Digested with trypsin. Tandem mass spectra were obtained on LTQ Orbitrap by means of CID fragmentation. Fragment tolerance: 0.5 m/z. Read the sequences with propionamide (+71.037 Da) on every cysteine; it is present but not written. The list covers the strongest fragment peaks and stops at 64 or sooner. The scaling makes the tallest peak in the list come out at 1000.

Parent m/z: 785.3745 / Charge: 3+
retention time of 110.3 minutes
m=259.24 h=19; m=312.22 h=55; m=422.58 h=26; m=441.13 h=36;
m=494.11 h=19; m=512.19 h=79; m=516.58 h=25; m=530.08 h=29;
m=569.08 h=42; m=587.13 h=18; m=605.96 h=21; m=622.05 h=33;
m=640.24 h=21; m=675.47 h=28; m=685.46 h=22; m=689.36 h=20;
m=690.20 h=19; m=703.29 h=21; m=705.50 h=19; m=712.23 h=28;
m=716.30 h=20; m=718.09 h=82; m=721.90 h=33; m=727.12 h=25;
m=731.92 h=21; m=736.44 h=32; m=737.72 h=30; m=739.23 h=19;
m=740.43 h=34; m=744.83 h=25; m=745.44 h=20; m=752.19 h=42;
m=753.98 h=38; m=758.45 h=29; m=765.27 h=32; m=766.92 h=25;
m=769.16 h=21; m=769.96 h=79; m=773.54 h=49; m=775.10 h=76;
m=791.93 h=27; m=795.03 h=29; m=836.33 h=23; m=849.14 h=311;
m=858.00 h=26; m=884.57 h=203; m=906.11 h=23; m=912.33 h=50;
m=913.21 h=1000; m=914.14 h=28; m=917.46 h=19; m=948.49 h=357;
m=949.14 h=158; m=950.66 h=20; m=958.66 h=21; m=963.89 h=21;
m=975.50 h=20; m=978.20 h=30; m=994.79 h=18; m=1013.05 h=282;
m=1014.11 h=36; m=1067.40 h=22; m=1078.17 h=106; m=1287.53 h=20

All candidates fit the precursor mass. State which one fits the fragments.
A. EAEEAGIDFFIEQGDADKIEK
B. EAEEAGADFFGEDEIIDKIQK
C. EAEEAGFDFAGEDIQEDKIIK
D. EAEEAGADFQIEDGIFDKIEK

It is B, EAEEAGADFFGEDEIIDKIQK. Matches among the b and y ions: 9 for A, 15 for B, 11 for C and 11 for D.

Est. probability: 99%
Explained peaks: y12^2+ at 718.09 | y14^2+ at 849.14 | y15^2+ at 884.57 | y16^2+ at 913.21 | y17^2+ at 948.49 | y18^2+ at 1013.05 | b5 at 530.08 | b10 at 1067.40 | b3-H2O at 312.22 | b4-H2O at 441.13 | b5-H2O at 512.19 | b7-H2O at 640.24